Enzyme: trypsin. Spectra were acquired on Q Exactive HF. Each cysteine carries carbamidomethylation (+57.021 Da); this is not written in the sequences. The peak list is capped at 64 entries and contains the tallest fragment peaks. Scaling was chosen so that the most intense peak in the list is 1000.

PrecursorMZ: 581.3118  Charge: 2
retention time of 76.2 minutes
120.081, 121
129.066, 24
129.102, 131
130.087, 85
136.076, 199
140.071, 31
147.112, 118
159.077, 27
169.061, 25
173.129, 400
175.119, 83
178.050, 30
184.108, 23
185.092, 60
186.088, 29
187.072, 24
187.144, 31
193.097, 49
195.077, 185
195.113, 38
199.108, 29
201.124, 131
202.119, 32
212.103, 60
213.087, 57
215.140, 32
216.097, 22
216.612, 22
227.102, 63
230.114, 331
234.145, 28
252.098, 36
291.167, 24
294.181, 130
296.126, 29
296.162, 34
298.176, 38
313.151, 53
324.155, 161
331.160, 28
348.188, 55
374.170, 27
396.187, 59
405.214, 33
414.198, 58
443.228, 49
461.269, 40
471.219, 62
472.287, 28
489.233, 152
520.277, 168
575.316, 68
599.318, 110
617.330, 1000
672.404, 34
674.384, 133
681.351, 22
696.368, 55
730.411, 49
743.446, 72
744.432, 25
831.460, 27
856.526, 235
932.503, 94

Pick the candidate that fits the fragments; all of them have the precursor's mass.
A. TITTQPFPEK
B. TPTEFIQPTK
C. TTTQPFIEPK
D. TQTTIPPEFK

The answer is TQTTIPPEFK, option D.

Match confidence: 0.99
Ions assigned:
617.33: y_5
230.11: b_2
520.28: y_4
324.16: int(PPE)
129.10: y_1-H2O
294.18: y_2
120.08: immonium F
147.11: y_1
599.32: y_5-H2O
932.50: y_8
130.09: y_1-NH3
227.10: int(PE)
212.10: b_2-H2O
414.20: b_4-H2O
213.09: b_2-NH3
313.15: b_3-H2O
730.41: y_6
195.11: int(PP)
405.21: y_3-H2O
215.14: int(TI)
202.12: a_2
187.14: int(TI-CO)
199.11: int(PE-CO)
331.16: b_3
374.17: int(PEF)
831.46: y_7